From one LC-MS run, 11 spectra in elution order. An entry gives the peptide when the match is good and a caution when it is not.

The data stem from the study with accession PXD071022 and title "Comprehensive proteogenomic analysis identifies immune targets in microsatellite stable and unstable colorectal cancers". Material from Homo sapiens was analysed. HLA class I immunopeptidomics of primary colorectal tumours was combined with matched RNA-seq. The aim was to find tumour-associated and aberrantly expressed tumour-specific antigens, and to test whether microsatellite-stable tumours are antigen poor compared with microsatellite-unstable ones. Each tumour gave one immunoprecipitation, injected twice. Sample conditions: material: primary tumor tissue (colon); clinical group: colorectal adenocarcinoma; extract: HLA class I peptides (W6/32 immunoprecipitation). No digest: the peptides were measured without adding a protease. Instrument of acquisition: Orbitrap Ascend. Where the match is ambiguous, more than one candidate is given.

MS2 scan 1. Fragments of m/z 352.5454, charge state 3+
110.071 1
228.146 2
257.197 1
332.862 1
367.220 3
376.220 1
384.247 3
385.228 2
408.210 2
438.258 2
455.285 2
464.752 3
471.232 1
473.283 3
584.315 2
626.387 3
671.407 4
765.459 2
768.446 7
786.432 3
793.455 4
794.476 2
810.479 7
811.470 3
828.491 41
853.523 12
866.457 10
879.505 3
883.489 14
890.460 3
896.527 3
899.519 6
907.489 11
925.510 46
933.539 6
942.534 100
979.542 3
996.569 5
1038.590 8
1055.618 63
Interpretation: unassigned

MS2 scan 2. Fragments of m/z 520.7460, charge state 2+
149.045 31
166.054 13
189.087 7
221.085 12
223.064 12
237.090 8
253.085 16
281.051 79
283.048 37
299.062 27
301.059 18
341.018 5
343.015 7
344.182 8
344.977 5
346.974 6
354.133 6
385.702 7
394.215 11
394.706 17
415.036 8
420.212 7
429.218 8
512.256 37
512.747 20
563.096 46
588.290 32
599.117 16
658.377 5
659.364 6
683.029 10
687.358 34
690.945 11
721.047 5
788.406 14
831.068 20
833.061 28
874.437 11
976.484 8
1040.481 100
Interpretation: (pyro)-QPKGGHVTSM(ox) [99%]
Intensity explained: 35%
Bonds covered: 4 of 9
Protein: Histone-lysine N-methyltransferase 2D (KMT2D, O14686)
Organism: Homo sapiens
Explained peaks:
166.054  y1
189.087  y2-CH4SO
253.085  y2
344.182  b7²⁺
354.133  y3
385.702  b8-H2O²⁺
394.706  b8²⁺
429.218  b9-H2O²⁺
588.290  b6
659.364  a7
687.358  b7
788.406  b8
1040.481  p

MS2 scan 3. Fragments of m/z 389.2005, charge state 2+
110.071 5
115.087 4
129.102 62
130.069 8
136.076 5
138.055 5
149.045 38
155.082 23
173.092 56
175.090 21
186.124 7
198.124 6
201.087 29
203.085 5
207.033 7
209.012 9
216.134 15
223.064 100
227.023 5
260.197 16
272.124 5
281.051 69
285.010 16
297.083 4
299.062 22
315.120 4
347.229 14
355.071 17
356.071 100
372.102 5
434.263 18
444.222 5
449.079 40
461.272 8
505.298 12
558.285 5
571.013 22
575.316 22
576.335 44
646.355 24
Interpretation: MANGGKSL [90%]
Intensity explained: 11%
Bonds covered: 4 of 7
Protein: Disabled homolog 2-interacting protein (DAB2IP, Q5VWQ8)
Organism: Homo sapiens
Explained peaks:
175.090  a2
203.085  b2
347.229  y3
461.272  y5
558.285  y6-NH3
575.316  y6
646.355  y7
Probable co-eluting peptide: AEAASSKL, charge 2, m/z 388.71; its peaks: b2 201.087, y2 260.197, b3 272.124, y4 434.263, y5 505.298, y6 576.335

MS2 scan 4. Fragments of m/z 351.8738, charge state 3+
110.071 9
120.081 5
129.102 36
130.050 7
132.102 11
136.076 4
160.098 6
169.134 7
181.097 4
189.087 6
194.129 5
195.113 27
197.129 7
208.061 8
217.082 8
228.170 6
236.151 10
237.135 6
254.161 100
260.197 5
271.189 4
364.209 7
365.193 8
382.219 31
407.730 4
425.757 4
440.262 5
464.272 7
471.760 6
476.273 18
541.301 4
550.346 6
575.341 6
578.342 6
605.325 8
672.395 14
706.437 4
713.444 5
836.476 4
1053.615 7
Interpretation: RPQPVKSEL [99%]
Intensity explained: 61%
Bonds covered: 6 of 8
Protein: Jun dimerization protein 2 (JDP2, Q8WYK2)
Organism: Homo sapiens
Explained peaks:
132.102  y1
169.134  int. PV-CO
189.087  int. SE-CO
197.129  int. PV
217.082  int. SE
228.170  int. VK
236.151  b2-H2O
237.135  b2-NH3
254.161  b2
364.209  b3-H2O
365.193  b3-NH3
382.219  b3
476.273  y4
541.301  int. PVKSE
550.346  a5
575.341  y5
578.342  b5
672.395  y6
706.437  b6

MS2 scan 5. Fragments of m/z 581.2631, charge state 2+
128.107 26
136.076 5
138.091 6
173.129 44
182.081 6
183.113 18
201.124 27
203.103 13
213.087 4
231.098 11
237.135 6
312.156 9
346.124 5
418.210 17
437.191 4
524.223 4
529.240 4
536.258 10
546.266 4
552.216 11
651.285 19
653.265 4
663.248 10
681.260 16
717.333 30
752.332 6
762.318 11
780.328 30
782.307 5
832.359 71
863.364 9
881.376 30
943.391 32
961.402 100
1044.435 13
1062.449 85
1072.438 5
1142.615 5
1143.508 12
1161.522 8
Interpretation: VTEDGNQHVY [99%]
Intensity explained: 76%
Bonds covered: 8 of 9
Protein: Pyridine nucleotide-disulfide oxidoreductase domain-containing protein 1 (PYROXD1, Q8WU10)
Organism: Homo sapiens
Explained peaks:
136.076  imm Y
173.129  a2
182.081  y1
183.113  b2-H2O
201.124  b2
203.103  int. TE-CO
213.087  int. TE-H2O
231.098  int. TE
237.135  int. HV
312.156  b3-H2O
346.124  int. TED
418.210  y3
437.191  int. GNQH
529.240  y4-NH3
546.266  y4
717.333  y6
832.359  y7
863.364  b8-H2O
881.376  b8
943.391  y8-H2O
961.402  y8
1044.435  y9-H2O
1062.449  y9
1161.522  p

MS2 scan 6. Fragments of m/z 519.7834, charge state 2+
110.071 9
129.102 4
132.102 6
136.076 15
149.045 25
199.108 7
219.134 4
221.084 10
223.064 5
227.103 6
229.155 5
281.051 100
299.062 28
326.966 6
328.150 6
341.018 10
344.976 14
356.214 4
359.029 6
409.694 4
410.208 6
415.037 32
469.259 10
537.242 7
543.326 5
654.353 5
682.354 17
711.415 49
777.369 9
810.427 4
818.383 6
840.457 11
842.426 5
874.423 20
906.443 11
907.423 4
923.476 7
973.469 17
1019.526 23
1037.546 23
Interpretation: TPEPAPRASL [99%]
Intensity explained: 19%
Bonds covered: 6 of 9
Protein: Tensin-1 (TNS1, Q9HBL0)
Organism: Homo sapiens
Explained peaks:
132.102  y1
199.108  b2
219.134  y2
328.150  b3
356.214  y7²⁺
469.259  y9²⁺
543.326  y5
711.415  y7
840.457  y8

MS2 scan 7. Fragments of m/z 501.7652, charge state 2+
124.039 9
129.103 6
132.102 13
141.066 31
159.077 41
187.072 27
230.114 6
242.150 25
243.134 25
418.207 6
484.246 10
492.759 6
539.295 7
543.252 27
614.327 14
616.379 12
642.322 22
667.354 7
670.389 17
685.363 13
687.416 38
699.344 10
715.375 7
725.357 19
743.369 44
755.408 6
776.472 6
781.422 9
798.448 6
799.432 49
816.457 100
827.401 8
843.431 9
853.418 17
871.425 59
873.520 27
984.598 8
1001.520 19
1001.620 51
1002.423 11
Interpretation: GEEARVTQL [99%]
Intensity explained: 70%
Bonds covered: 7 of 8
Protein: Vacuolar protein sorting-associated protein 52 homolog (VPS52, Q8N1B4)
Organism: Homo sapiens
Explained peaks:
132.102  y1
159.077  a2
187.072  b2
230.114  int. TQ
242.150  y2-H2O
243.134  y2-NH3
492.759  p-H2O²⁺
543.252  b5
614.327  a6
616.379  y5
642.322  b6
670.389  y6-NH3
687.416  y6
715.375  a7
725.357  b7-H2O
743.369  b7
798.448  y7-H2O
799.432  y7-NH3
816.457  y7
843.431  a8
853.418  b8-H2O
871.425  b8

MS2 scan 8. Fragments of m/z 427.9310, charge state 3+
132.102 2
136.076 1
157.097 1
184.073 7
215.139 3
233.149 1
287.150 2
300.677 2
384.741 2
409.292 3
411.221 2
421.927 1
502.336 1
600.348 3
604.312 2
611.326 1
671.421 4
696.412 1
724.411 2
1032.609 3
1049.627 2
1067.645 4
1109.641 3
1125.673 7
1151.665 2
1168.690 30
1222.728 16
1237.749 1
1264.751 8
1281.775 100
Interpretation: RPRPSSVLRTL [90%]
Intensity explained: 56%
Bonds covered: 4 of 10
Protein: Protein DEPP1 (DEPP1, Q9NTK1)
Organism: Homo sapiens
Explained peaks:
132.102  y1
215.139  y2-H2O
233.149  y2
421.927  p-H2O³⁺
502.336  y4
1032.609  b9-NH3
1049.627  b9
1125.673  y10
1281.775  p

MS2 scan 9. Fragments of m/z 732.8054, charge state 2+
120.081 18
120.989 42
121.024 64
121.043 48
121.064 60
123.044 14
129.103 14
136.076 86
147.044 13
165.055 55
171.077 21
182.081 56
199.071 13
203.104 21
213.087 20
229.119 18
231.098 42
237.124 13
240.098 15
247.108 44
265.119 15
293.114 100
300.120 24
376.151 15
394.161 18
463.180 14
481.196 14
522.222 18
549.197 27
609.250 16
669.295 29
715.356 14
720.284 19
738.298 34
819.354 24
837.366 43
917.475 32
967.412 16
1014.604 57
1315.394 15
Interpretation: YTEQSEVESTEY [99%]
Intensity explained: 50%
Bonds covered: 7 of 11
Protein: Caprin-1 (CAPRIN1, Q14444)
Organism: Homo sapiens
Explained peaks:
136.076  imm Y
182.081  y1
203.104  int. TE-CO
213.087  int. TE-H2O
229.119  int. EV
231.098  int. TE
237.124  a2
247.108  b2-H2O
265.119  b2
293.114  y2-H2O
376.151  b3-H2O
394.161  b3
481.196  y4-H2O
522.222  b4
609.250  b5
720.284  b6-H2O
738.298  b6
819.354  b7-H2O
837.366  b7

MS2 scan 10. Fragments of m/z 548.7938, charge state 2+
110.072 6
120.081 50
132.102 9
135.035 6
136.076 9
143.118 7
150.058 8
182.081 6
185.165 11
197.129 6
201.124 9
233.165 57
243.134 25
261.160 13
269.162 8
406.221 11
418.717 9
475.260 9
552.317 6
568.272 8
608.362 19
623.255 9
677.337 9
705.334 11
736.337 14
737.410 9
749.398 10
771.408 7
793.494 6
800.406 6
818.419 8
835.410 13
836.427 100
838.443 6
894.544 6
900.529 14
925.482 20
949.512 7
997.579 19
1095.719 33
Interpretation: FLSTLEHHL [99%]
Intensity explained: 55%
Bonds covered: 6 of 8
Protein: BOS complex subunit NCLN (NCLN, Q969V3)
Organism: Homo sapiens
Explained peaks:
110.072  imm H
120.081  imm F
132.102  y1
201.124  int. LS
233.165  a2
243.134  int. LE
261.160  b2
269.162  y2
406.221  y3
418.717  y7²⁺
475.260  y8²⁺
749.398  y6
818.419  y7-H2O
836.427  y7
949.512  y8

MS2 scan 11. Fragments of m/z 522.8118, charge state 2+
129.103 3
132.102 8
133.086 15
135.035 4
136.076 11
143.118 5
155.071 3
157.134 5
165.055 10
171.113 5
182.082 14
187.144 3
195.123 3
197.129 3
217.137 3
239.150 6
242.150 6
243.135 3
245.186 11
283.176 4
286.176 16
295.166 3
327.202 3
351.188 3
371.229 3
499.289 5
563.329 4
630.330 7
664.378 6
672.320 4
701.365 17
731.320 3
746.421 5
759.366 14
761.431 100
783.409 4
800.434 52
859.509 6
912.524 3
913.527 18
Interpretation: KEIQMAVLL [99%]
Intensity explained: 32%
Bonds covered: 6 of 8
Protein: Proteasome assembly chaperone 2 (PSMG2, Q969U7)
Organism: Homo sapiens
Explained peaks:
132.102  y1
245.186  y2
351.188  b6²⁺
371.229  b3
499.289  b4
630.330  b5
701.365  b6
783.409  b7-NH3
800.434  b7
913.527  b8